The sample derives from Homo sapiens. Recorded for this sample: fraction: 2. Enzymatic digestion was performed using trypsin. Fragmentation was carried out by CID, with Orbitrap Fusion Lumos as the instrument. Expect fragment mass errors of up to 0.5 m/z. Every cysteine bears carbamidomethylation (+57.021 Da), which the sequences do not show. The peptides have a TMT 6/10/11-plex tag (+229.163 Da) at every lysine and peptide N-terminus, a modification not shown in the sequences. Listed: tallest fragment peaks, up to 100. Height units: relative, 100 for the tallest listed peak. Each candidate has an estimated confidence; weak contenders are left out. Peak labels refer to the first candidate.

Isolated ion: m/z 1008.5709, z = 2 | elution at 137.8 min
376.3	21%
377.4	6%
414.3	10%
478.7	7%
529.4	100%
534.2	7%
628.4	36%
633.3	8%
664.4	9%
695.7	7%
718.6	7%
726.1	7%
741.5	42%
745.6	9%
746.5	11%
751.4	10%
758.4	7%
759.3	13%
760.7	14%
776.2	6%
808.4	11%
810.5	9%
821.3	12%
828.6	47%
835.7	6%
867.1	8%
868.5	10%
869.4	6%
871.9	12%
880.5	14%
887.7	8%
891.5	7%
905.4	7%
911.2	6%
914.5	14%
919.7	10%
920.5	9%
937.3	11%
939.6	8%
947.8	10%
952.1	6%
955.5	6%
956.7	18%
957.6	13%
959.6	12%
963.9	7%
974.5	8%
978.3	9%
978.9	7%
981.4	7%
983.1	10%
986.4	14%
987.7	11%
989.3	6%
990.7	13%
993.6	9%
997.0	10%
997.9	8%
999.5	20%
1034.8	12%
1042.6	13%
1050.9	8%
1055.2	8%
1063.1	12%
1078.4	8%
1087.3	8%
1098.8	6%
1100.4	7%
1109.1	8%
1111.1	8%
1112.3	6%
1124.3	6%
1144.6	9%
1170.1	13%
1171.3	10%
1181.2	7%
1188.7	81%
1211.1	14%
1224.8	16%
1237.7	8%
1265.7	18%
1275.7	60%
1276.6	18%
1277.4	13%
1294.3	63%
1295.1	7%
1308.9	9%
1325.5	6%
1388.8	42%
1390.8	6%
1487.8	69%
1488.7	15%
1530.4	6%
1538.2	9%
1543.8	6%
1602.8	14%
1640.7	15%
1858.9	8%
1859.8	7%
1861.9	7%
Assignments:
- 414.3: b2
- 529.4: b3
- 628.4: b4
- 664.4: y6
- 741.5: b5
- 751.4: y7
- 810.5: b6-H2O
- 828.6: b6
- 959.6: y9-H2O
- 999.5: prec-H2O++
- 1188.7: y11
- 1265.7: b10
- 1275.7: y12
- 1276.6: y12 isotope
- 1388.8: y13
- 1487.8: y14
- 1488.7: y14 isotope
- 1602.8: y15
Match: ALDVLSPNLISTSMLGR (good)
Chemical formula: C85[13C]4H155N22[15N]O27S
Calculated monoisotopic mass: 2015.1288 Da
Mass error: -0.8 ppm
Bond coverage: 7 of 16
Taxon: Homo sapiens
Termini: one end was not made by the enzyme
Order not fixed by the main ion series: A1-L2, P7-I10, T12-R17